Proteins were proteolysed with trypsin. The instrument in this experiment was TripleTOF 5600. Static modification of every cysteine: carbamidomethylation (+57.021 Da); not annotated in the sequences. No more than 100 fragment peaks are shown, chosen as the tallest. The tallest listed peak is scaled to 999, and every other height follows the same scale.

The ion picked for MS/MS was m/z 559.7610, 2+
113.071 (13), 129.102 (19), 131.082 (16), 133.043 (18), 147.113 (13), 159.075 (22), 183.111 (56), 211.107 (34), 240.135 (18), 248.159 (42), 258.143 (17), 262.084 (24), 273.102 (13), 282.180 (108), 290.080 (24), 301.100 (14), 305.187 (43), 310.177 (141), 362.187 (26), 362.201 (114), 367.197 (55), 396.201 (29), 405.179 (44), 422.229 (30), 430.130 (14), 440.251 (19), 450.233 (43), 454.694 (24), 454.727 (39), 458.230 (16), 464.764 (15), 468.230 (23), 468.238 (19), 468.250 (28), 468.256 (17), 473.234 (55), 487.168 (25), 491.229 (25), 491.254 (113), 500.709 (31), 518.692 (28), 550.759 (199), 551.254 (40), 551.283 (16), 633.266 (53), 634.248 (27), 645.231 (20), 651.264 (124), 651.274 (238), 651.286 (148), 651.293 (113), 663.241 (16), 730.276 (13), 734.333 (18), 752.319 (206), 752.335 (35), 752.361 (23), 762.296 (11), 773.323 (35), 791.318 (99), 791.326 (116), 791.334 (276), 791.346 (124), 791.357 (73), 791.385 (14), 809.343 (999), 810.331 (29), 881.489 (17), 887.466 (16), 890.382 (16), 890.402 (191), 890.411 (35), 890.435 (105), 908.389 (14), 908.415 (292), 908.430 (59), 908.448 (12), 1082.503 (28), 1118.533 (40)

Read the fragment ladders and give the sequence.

In neutral form, the 2+ precursor at m/z 559.7610 has a mass of 1117.507 Da.

y series from the C-terminal end, starting value H2O + H+ (19.018):
y1 147.113: +128.095 = K
y2 248.159: +101.046 = T
y3 305.187: +57.028 = G
y4 362.201: +57.014 = G
y5 491.254: +129.053 = E
y6 651.274: +160.020 = C(+57.02)
y7 752.319: +101.045 = T
y8 809.343: +57.024 = G
y9 908.415: +99.072 = V
Gap from the last y ion to MH+: 210.10 = an open gap

b series, reading in from the N-terminus, initial value a proton (1.007):
b(n) 211.107: +210.100 = an open gap
b(n) 310.177: +99.070 = V
b(n) 367.197: +57.020 = G
b(n) 468.250: +101.053 = T

Partial sequence: [210.100]VGTCEGGTK.

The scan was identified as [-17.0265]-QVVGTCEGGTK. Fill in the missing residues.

210.100: [-17.0265]-QV, 210.100 by calculation
Total: 1117.507 Da calculated, 1117.507 Da from the precursor.

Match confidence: 99%
Explained peaks: y1 (147.113), y2 (248.159), y3 (305.187), y4 (362.201), y5 (491.254), y6 (651.274), y7 (752.319), y8 (809.343), y8++ (405.179), y9 (908.415), b2 (211.107), b3 (310.177), b4 (367.197), b5 (468.250), y1-H2O (129.102), y5-H2O (473.234), y6-H2O (633.266), y6-NH3 (634.248), y8-H2O (791.334), y9-H2O (890.402), b5-H2O (450.233), a2 (183.111), a3 (282.180), a5 (440.251), p-H2O++ (550.759), p-NH3++ (551.254), int(GT-CO) (131.082), int(GT) (159.075), int(VGT-H2O) (240.135), int(VGT) (258.143), int(TC) (262.084), int(CE) (290.080), C(cam) immonium (133.043)